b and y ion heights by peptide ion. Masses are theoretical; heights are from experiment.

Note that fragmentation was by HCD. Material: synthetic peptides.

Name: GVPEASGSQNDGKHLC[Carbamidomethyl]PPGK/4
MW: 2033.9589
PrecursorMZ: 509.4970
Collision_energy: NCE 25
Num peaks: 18
147.113 2 y1
157.097 9 b2
398.240 6 y4
404.710 2 y7(2+)
450.891 2 y12(3+)
497.269 6 y9(2+)
498.909 2 y14(3+)
527.919 3 y15(3+)
551.599 9 y16(3+)
554.782 4 y10(2+)
594.613 3 y17(3+)
611.803 10 y11(2+)
626.964 100 y18(3+)
747.860 4 y14(2+)
791.376 3 y15(2+)
808.413 1 y7
826.894 8 y16(2+)
891.415 3 y17(2+)

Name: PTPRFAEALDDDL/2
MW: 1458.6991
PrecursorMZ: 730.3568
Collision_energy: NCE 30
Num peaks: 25
132.102 22 y1
199.108 91 b2
247.129 68 y2
362.156 16 y3
400.208 10 b7(2+)
435.727 55 b8(2+)
452.262 13 b4
477.183 13 y4
492.269 18 b9(2+)
549.783 46 b10(2+)
590.267 11 y5
599.330 8 b5
607.296 41 b11(2+)
631.307 20 y11(2+)
661.304 7 y6
664.810 94 b12(2+)
670.367 24 b6
799.410 62 b7
870.447 100 b8
983.531 85 b9
1098.558 51 b10
1213.585 42 b11
1261.606 90 y11
1328.612 40 b12
1362.654 9 y12

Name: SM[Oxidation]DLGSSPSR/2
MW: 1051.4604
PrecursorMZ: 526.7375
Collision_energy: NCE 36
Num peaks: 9
175.119 6 y1
235.075 25 b2
350.102 50 b3
359.204 11 y3
446.236 12 y4
533.268 15 y5
590.289 100 y6
703.373 39 y7
818.400 77 y8

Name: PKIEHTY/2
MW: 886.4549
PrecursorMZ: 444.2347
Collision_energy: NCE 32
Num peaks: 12
182.081 71 y1
226.155 62 b2
283.129 78 y2
303.174 48 b5(2+)
339.239 18 b3
353.698 62 b6(2+)
395.708 28 y6(2+)
420.188 90 y3
549.230 34 y4
605.341 65 b5
662.314 82 y5
790.409 100 y6

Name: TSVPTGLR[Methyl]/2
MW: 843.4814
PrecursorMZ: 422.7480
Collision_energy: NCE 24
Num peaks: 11
189.087 12 b2
189.135 5 y1
279.174 37 y5(2+)
288.155 3 b3
302.219 2 y2
328.708 10 y6(2+)
359.240 2 y3
460.288 5 y4
557.341 100 y5
656.409 9 y6
743.441 2 y7

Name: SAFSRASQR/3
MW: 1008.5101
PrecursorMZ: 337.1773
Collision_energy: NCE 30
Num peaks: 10
159.076 9 b2
175.119 17 y1
303.178 2 y2
309.178 2 y5(2+)
352.694 27 y6(2+)
390.210 4 y3
426.228 100 y7(2+)
461.247 12 y4
461.746 30 y8(2+)
549.278 2 b5

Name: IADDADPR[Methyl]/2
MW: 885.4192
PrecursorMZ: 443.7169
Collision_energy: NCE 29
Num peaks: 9
185.128 12 b2
189.135 3 y1
286.187 100 y2
300.155 3 b3
415.182 1 b4
472.251 3 y4
587.278 5 y5
702.305 21 y6
773.342 20 y7

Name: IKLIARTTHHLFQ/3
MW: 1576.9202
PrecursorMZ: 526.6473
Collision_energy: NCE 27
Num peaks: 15
147.076 23 y1
242.186 12 b2
294.145 15 y2
355.270 4 b3
407.229 2 y3
517.827 2 b9(2+)
544.288 5 y4
555.794 5 y9(2+)
586.357 16 b10(2+)
612.336 19 y10(2+)
642.899 18 b11(2+)
668.878 100 y11(2+)
681.347 1 y5
716.433 18 b12(2+)
732.925 26 y12(2+)

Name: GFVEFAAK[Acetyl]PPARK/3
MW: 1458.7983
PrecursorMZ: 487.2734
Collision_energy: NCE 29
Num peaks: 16
147.113 3 y1
205.097 27 b2
284.682 6 y5(2+)
304.166 8 b3
369.735 5 y6(2+)
405.253 7 y7(2+)
440.772 15 y8(2+)
471.304 6 y4
514.306 28 y9(2+)
568.357 100 y5
578.827 16 y10(2+)
628.362 12 y11(2+)
738.462 11 y6
809.499 13 y7
880.536 12 y8
1027.605 5 y9

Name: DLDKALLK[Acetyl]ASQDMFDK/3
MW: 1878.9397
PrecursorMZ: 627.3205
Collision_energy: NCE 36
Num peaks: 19
147.113 32 y1
229.118 26 b2
262.140 63 y2
344.145 13 b3
409.208 70 y3
470.279 3 b8(2+)
472.240 21 b4
540.249 48 y4
543.277 67 b5
556.258 3 y9(2+)
655.276 64 y5
656.361 90 b6
769.445 100 b7
783.334 24 y6
870.366 91 y7
939.551 12 b8
941.403 100 y8
1111.509 19 y9
1224.593 9 y10

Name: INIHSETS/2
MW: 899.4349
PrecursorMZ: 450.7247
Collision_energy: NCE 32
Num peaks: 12
106.050 100 y1
207.098 44 y2
228.134 52 b2
341.218 7 b3
347.680 5 b6(2+)
478.277 29 b4
560.231 57 y5
565.309 22 b5
673.315 17 y6
694.352 31 b6
787.358 50 y7
795.400 10 b7

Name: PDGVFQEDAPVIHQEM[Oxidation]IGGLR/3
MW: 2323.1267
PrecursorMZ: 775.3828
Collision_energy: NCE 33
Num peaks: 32
175.119 16 y1
213.087 39 b2
270.108 100 b3
288.203 3 y2
345.224 3 y3
369.177 41 b4
402.246 15 y4
515.330 8 y5
516.245 10 b5
528.766 26 y9(2+)
585.308 8 y10(2+)
634.843 2 y11(2+)
644.304 5 b6
662.365 7 y6
683.369 27 y12(2+)
718.888 18 y13(2+)
773.346 3 b7
776.401 8 y14(2+)
791.408 13 y7
831.892 4 b15(2+)
840.922 11 y15(2+)
888.373 8 b8
904.952 4 y16(2+)
919.467 22 y8
959.411 9 b9
978.486 11 y17(2+)
1056.526 33 y9
1155.532 4 b11
1169.609 9 y10
1268.678 3 y11
1365.731 11 y12
1436.768 2 y13

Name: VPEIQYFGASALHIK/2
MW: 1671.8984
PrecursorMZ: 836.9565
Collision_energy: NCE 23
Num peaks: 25
260.197 12 y2
326.171 15 b3
397.256 14 y3
439.255 26 b4
510.340 10 y4
567.314 30 b5
581.377 7 y5
668.409 13 y6
674.375 16 y12(2+)
707.362 14 b13(2+)
730.377 18 b6
738.896 14 y13(2+)
739.446 8 y7
763.904 39 b14(2+)
787.422 100 y14(2+)
796.468 39 y8
877.445 20 b7
943.536 41 y9
1106.599 47 y10
1163.573 7 b11
1234.658 42 y11
1276.657 12 b12
1347.742 15 y12
1413.716 10 b13
1476.785 10 y13

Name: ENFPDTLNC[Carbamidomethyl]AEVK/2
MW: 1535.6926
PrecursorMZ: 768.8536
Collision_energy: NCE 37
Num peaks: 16
147.113 19 y1
244.093 100 b2
246.181 20 y2
375.224 8 y3
391.161 6 b3
446.261 11 y4
573.777 10 y10(2+)
606.292 20 y5
647.311 2 y11(2+)
720.334 34 y6
817.373 1 b7
833.419 15 y7
934.466 23 y8
1049.493 24 y9
1146.546 40 y10
1293.614 3 y11